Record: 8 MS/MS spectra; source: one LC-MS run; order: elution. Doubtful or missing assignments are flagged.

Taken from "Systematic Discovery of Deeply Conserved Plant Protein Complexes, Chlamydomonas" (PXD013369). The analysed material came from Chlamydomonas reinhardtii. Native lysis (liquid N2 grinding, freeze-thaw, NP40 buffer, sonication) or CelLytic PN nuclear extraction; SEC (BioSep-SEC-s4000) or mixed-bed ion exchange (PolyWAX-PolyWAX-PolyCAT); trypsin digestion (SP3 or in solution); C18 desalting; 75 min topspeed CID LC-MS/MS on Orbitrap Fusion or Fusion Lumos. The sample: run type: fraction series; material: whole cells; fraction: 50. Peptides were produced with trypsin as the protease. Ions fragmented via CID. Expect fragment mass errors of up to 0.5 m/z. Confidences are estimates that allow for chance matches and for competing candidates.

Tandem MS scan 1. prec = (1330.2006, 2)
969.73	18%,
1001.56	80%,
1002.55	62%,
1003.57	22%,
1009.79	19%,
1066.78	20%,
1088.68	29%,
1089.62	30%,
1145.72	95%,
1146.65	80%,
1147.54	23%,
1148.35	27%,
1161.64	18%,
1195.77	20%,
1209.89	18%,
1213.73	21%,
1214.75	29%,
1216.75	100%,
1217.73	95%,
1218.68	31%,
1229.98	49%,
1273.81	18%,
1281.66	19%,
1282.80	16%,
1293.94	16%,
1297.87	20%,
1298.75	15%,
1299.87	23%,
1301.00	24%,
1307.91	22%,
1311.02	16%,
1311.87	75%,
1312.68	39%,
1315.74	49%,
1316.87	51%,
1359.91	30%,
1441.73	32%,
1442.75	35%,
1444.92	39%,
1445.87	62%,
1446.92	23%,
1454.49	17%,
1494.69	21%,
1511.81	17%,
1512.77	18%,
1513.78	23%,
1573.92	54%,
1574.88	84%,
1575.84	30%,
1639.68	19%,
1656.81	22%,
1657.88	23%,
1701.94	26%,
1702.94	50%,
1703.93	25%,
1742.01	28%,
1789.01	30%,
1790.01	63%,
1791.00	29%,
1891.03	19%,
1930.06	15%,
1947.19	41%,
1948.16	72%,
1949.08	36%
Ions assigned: y8 = 1001.56, y9 +S = 1088.68, y10 +G = 1145.72, y11 +A = 1216.75, y12 +V = 1315.74, y13 +E = 1444.92, y14 +E = 1573.92, y15 +K = 1701.94, y16 +S = 1789.01, y18 +GT = 1947.19, y19²⁺ +A = 1009.79, b11 = 1213.73, b13 +EV = 1441.73, b14 +A = 1512.77, b16 +GS = 1656.81, y12-H2O = 1297.87, y18-NH3 = 1930.06, b11-H2O = 1195.77, b14-H2O = 1494.69, y8+i = 1002.55, y10+i = 1146.65, y11+i = 1217.73, y12-H2O+i = 1298.75, y12+i = 1316.87, b13+i = 1442.75, b16+i = 1657.88
Possible identities:
1. SIYYLAGTSKEEVAGSPFVEQLLR isolated at M+2: almost certain, 98%
Formula: C121H189N29O38 | Backbone bonds with an ion: 11 of 23 | Protein: Heat shock protein 90B (HSP90B, A0A220IUF1)

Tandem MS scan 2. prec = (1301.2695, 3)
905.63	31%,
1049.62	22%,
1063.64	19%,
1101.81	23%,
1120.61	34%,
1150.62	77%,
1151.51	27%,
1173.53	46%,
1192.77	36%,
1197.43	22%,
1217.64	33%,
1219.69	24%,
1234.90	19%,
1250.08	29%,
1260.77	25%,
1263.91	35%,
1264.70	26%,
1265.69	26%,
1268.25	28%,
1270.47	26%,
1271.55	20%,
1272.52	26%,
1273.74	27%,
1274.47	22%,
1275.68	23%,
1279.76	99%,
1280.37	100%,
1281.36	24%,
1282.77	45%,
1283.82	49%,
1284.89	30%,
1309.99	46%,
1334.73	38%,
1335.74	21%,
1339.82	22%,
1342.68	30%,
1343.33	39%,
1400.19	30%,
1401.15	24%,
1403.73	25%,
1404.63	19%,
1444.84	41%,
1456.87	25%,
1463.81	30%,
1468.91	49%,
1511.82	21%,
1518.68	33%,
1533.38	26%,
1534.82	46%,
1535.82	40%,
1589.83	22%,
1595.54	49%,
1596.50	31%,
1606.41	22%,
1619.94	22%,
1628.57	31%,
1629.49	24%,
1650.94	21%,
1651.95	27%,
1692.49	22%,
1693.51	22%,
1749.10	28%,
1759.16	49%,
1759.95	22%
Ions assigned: y9 = 1063.64, y10 +S = 1150.62, y12 +AI = 1334.73, y13 +E = 1463.81, y14 +A = 1534.82, y16²⁺ +FK = 905.63, y24²⁺ = 1342.68, y25²⁺ +D = 1400.19, y26²⁺ +I = 1456.87, y29²⁺ +DEV = 1628.57, y30²⁺ +K = 1692.49, y31²⁺ +I = 1749.10, b11 = 1217.64, b13 +AD = 1403.73, b14 +D = 1518.68, b22²⁺ = 1219.69, y10+i = 1151.51, y12+i = 1335.74, b13+i = 1404.63, y14+i = 1535.82
Possible identities:
1. M(+15.99)AGEIKDEVIDADDSLEEDFKAEAISSENMVLNEK isolated at M+1: highly likely, 90%
Formula: C163H262N40O66S2 | Backbone bonds with an ion: 14 of 34 | Protein: ATP synthase subunit beta, mitochondrial (ATP2, P38482)

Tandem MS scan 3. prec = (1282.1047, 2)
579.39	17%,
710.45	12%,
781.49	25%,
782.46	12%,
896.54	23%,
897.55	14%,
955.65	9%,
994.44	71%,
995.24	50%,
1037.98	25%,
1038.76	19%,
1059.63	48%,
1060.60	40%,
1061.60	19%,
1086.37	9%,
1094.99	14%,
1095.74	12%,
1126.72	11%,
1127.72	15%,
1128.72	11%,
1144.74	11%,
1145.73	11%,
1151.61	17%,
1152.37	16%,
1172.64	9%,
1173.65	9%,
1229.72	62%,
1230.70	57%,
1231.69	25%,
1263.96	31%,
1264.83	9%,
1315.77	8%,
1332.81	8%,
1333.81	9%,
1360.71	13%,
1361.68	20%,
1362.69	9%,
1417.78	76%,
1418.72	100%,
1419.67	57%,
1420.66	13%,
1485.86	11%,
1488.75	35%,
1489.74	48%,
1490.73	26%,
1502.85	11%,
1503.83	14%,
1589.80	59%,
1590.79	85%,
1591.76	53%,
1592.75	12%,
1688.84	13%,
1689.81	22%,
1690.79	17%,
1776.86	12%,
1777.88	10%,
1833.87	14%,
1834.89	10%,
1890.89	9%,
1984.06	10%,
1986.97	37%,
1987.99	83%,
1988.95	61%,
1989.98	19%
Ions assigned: y4 = 579.39, y5 +M = 710.45, y6 +A = 781.49, y7 +D = 896.54, y8 +Y = 1059.63, y9 +I = 1172.64, y10 +G = 1229.72, y11 +M = 1360.71, y12 +G = 1417.78, y13 +A = 1488.75, y14 +T = 1589.80, y15 +V = 1688.84, y19 = 1986.97, y19²⁺ = 994.44, y22²⁺ +IN(+0.98)S = 1151.61, b12 = 1145.73, b14 +GM = 1333.81, b16 +GI = 1503.83, b20 = 1984.06, b10-H2O = 955.65, b12-H2O = 1127.72, b14-H2O = 1315.77, b16-H2O = 1485.86, y6+i = 782.46, y7+i = 897.55, y8+i = 1060.60, y9+i = 1173.65, y10+i = 1230.70
Possible identities:
1. IFIN(+0.98)SPGGSVTAGMGIYDAMMLC(+57.02)R isolated at M+1: about even, 60%
2. IFINSPGGSVTAGMGIYDAMMLC(+57.02)R isolated at M+2: less likely, 30%
Deamidation and a 13C precursor both add about 1 Da.
Protein: ATP-dependent Clp protease proteolytic subunit (CHLRE_12g500950v5, A8IJ60)

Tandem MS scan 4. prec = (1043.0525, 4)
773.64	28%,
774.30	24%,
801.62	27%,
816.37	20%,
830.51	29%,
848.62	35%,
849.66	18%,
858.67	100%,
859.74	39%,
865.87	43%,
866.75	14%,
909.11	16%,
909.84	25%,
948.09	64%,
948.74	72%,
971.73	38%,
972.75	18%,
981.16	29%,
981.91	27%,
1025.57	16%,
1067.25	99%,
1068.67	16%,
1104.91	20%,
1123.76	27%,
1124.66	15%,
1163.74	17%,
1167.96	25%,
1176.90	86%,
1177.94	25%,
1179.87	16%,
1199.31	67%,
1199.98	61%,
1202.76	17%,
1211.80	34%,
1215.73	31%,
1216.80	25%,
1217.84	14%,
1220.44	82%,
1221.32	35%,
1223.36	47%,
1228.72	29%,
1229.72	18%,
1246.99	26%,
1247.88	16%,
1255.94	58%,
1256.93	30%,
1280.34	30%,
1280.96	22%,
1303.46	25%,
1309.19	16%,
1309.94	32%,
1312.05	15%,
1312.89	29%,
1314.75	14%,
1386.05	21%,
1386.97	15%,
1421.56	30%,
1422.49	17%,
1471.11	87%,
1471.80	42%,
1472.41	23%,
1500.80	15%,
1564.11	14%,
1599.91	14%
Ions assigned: y8 = 801.62, y9 +G = 858.67, y10 +L = 971.73, y12 +WA = 1228.72, y22²⁺ = 1176.90, y23²⁺ +S = 1220.44, y24²⁺ +A = 1255.94, y34³⁺ = 1202.76, b8 = 848.62, b14²⁺ = 773.64, b16²⁺ +LA = 865.87, b17²⁺ +S = 909.11, b25²⁺ = 1386.05, b26²⁺ +A = 1421.56, b26³⁺ = 948.09, b27²⁺ +V = 1471.11, b28²⁺ +W = 1564.11, b33³⁺ = 1199.31, b8+i = 849.66, y9+i = 859.74, y10+i = 972.75, y12+i = 1229.72
Possible identities:
1. VVIDHNAVPIFVQLLASPNDDVREQAVWALGNIAGDSPK isolated at M+1: more likely than not, 65%
2. VVIDHNAVPIFVQLLASPN(+0.98)DDVREQAVWALGNIAGDSPK: less likely, 15%
3. VVIDHN(+0.98)AVPIFVQLLASPNDDVREQAVWALGNIAGDSPK: less likely, 5%
Deamidation and a 13C precursor both add about 1 Da.
Protein: Importin subunit alpha (CHLRE_04g215850v5, A8J9Q1)

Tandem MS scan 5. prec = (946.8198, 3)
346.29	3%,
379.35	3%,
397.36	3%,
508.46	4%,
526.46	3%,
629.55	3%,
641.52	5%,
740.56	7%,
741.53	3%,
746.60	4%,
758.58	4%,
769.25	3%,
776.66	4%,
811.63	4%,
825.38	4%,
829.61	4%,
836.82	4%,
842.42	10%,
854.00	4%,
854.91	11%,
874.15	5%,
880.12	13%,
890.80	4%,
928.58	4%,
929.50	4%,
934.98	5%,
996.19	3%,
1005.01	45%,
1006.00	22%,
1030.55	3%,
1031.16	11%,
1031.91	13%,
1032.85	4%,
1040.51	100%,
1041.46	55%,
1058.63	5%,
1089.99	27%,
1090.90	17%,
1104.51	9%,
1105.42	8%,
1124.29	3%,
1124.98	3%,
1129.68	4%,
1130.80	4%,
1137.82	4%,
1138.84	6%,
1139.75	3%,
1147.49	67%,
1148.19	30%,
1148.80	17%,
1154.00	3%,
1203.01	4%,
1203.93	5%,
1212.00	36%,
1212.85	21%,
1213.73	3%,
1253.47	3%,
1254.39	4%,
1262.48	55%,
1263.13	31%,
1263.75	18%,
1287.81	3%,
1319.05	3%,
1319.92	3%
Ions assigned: y6 = 746.60, y17²⁺ = 1005.01, y18²⁺ +A = 1040.51, y20²⁺ +DV = 1147.49, y21²⁺ +E = 1212.00, y22²⁺ +T = 1262.48, y23³⁺ +I = 880.12, b10 = 1058.63, y18-H2O²⁺ or y18-NH3²⁺ = 1031.91, b20²⁺ or y19²⁺ = 1089.99
Possible identities:
1. EAITEDVANN(+0.98)MIALTLYLDSLDQKR isolated at M+1: about even, 45%
2. EAITEDVAN(+0.98)NMIALTLYLDSLDQKR isolated at M+1: less likely, 20%
3. EAITEDVANNMIALTLYLDSLDQ(+0.98)KR isolated at M+1: less likely, 15%
Protein: ATP-dependent Clp protease proteolytic subunit (CHLRE_16g682900v5, A8IS47)

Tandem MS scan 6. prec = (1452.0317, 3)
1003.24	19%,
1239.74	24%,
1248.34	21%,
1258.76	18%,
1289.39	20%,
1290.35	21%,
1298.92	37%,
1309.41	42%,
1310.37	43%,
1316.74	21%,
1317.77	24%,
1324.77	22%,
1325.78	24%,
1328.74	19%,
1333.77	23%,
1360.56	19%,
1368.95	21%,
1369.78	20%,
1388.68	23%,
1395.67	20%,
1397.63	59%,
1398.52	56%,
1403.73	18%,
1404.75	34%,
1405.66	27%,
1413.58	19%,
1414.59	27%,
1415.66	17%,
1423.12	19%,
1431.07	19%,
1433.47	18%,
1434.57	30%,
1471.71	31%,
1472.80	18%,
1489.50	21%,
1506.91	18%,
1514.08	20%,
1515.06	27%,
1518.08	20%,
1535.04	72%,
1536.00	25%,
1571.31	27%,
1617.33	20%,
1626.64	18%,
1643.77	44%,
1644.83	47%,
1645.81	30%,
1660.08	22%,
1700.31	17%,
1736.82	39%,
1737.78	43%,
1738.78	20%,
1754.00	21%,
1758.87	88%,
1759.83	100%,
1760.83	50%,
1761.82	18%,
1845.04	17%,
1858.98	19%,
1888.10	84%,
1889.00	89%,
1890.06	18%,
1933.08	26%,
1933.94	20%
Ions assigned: y11 = 1333.77, y12 +A = 1404.75, y15 +PAA = 1643.77, y16 +D = 1758.87, y18²⁺ +FV = 1003.24, y24²⁺ = 1309.41, y29²⁺ = 1514.08, b12 = 1414.59, b13 +G = 1471.71, b16 +PPA = 1736.82, b18 +PV = 1933.08, b32²⁺ = 1700.31, b35²⁺ +YVL = 1888.10, b12-NH3 = 1397.63, b23-H2O²⁺ = 1239.74, b24-H2O²⁺ = 1289.39, b12-NH3+i = 1398.52, y12+i = 1405.66, b12+i = 1415.66, b13+i = 1472.80, y15+i = 1644.83, b16+i = 1737.78, y16+i = 1759.83, b18+i = 1933.94
Possible identities:
1. VSFFVPFDMQESGPPAPVDSTLFVDPAAATDYYVLSYPGR isolated at M+1: highly likely, 90%
Formula: C203H290N44O61S | Backbone bonds with an ion: 12 of 39 | Protein: SOUL heme-binding protein (CHLRE_06g299700v5, A0A2K3DQW1)

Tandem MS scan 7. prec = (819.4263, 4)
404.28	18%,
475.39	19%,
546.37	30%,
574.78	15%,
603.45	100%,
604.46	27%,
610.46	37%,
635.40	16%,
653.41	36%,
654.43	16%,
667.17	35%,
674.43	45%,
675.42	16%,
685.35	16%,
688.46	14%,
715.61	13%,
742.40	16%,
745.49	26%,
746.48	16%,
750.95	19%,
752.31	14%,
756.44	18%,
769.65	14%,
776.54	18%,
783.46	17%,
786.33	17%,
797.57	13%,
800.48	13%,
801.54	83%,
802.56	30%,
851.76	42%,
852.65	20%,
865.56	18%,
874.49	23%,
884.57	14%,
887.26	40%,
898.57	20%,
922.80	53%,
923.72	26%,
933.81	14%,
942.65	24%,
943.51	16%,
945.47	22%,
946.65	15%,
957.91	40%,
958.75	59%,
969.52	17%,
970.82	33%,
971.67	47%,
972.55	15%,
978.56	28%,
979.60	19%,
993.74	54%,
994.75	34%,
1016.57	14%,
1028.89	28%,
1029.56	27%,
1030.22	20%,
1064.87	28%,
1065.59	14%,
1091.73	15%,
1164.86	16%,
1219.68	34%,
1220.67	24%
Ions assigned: y4 = 404.28, y5 +A = 475.39, y6 +A = 546.37, y7 +G = 603.45, y8 +A = 674.43, y9 +A = 745.49, y10 +E = 874.49, y11 +A = 945.47, y12 +A = 1016.57, y17²⁺ = 715.61, y18²⁺ +A = 750.95, y22²⁺ = 942.65, y23²⁺ +G = 970.82, b8 = 653.41, b11 +PLD = 978.56, b14 +LGA = 1219.68, b19²⁺ = 851.76, b20²⁺ +A = 887.26, b21²⁺ +A = 922.80, b22²⁺ +A = 957.91, b23²⁺ +A = 993.74, b25²⁺ +AA = 1064.87, b27²⁺ +EA = 1164.86, b8-H2O = 635.40, b12 or y26²⁺ = 1091.73, y7+i = 604.46, b8+i = 654.43, y8+i = 675.42, y9+i = 746.48, y11+i = 946.65, b11+i = 979.60, b14+i = 1220.67
Possible identities:
1. AGGAGPELPLDLGALGQLAAAAAAAEAAEAAGAAEAGK isolated at M+2: highly likely, 90%
Formula: C140H230N40O50 | Backbone bonds with an ion: 20 of 37 | Protein: phosphoglucomutase (alpha-D-glucose-1,6-bisphosphate-dependent) (CHLRE_03g144707v5, A0A2K3DV69)

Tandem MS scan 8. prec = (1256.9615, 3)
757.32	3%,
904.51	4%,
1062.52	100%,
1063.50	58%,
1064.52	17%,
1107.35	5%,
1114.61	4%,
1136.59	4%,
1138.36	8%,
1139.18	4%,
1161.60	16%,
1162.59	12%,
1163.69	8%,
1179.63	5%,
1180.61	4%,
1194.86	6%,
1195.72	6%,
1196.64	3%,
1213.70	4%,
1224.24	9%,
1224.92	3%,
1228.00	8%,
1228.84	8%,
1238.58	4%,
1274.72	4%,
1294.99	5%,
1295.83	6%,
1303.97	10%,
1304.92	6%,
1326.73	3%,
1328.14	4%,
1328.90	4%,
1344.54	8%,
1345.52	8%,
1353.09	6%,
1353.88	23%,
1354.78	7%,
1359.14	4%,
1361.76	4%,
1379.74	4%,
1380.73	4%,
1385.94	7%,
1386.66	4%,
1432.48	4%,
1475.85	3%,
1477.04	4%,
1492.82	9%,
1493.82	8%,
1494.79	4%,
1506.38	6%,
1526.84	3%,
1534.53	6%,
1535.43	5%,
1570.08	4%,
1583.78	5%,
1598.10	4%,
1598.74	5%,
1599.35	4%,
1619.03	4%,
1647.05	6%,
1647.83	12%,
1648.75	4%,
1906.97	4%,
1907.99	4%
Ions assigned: y8 = 1062.52, y9 +V = 1161.60, y10 +L = 1274.72, y21²⁺ = 1138.36, y22²⁺ +L = 1194.86, y26²⁺ = 1432.48, y29²⁺ +LAF = 1598.10, b7 = 757.32, b10 +FFQ = 1179.63, b12 +SI = 1379.74, b13 +L = 1492.82, b18 = 1906.97, b25²⁺ = 1303.97, b12-H2O = 1361.76, b26-H2O²⁺ = 1344.54, y8+i = 1063.50, b10+i = 1180.61, b12+i = 1380.73, b13+i = 1493.82, b18+i = 1907.99
Possible identities:
1. LSEQDLAFFQSILGNSGVITDADALVPFNQDWQK isolated at M+2: about even, 40%
2. LSEQDLAFFQSILGN(+0.98)SGVITDADALVPFNQDWQK isolated at M+1: about even, 40%
Deamidation and a 13C precursor both add about 1 Da.
Protein: FAD-binding PCMH-type domain-containing protein (CHLRE_08g370550v5, A0A2K3DH85)